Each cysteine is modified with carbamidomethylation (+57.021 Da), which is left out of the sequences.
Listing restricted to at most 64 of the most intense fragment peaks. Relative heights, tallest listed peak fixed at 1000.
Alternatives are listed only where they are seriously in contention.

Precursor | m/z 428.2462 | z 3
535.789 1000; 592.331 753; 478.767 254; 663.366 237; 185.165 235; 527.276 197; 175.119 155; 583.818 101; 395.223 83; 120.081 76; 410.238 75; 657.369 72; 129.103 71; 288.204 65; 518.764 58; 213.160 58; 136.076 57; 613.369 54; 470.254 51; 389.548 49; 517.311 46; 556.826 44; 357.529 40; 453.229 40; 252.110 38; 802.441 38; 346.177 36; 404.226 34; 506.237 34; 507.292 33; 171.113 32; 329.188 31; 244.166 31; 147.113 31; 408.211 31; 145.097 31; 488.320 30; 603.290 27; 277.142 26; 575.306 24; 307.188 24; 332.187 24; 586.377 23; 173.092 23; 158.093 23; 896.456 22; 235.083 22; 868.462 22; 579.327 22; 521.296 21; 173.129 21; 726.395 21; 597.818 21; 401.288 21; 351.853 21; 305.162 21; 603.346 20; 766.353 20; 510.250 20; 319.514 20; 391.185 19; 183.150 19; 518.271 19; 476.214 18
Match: VLNHRPIMFR, 0.99
Theoretical neutral mass: 1281.7128 Da
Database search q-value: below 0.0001
Measured neutral mass: 1281.717 Da
Fragment matches: y1 175.119; y3 453.229; y5 663.366; y5++ 332.187; y6++ 410.238; y7++ 478.767; y7+++ 319.514; y8++ 535.789; y8+++ 357.529; y9++ 592.331; y9+++ 395.223; b2 213.160; y1-NH3 158.093; y2-NH3 305.162; y6-NH3 802.441; y7-NH3++ 470.254; y8-NH3++ 527.276; y9-NH3++ 583.818; a2 185.165; int(NH) 252.110; int(NHR) 408.211; int(LNHR) 521.296; imm F 120.081

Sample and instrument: Taxon: Cricetulus griseus. Conditions of this sample: strain: CHO-K1GS (non-antibody producing); material: cell pellet; medium: CD FortiCHO with 4 mM L-glutamine; treatment: cycloheximide before harvest; dose: 100 µg/ml for 5 min; time: 96 h (exponential phase). The protein sample was treated with trypsin for digestion. Tandem mass spectra were obtained on Orbitrap Eclipse by means of HCD fragmentation.